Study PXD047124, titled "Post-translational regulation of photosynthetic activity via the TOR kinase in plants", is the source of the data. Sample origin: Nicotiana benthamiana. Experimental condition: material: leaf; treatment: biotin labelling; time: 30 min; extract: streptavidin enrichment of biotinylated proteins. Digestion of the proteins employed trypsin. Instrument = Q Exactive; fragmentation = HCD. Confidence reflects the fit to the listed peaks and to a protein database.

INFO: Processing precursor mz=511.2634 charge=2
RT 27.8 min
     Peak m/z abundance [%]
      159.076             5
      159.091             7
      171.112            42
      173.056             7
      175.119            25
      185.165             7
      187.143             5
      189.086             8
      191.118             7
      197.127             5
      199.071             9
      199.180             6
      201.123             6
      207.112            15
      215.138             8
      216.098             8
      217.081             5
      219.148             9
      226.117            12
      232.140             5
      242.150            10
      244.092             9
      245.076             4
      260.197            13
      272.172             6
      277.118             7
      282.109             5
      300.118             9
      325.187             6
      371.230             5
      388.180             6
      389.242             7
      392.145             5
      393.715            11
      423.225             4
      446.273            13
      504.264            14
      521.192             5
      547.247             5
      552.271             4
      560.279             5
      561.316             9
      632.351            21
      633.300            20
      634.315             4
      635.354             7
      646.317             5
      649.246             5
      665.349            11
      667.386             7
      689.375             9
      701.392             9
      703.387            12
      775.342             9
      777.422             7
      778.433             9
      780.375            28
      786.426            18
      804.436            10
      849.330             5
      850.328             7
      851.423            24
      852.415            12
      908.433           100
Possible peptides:
#1 IGAFEDELK [0.99]
PTMs: none | Precursor error: -0.5 ppm | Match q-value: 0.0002 | Neutral mass: 1020.512 Da | Order not fixed by the main ion series: F4-E5, L8-K9
Peak identities: 908.43 is y8 | 171.11 is b2 | 780.38 is y6 | 851.42 is y7 | 504.26 is y4 | 260.20 is y2 | 242.15 is b3 | 389.24 is y3 | 392.15 is FED internal | 371.23 is y3-18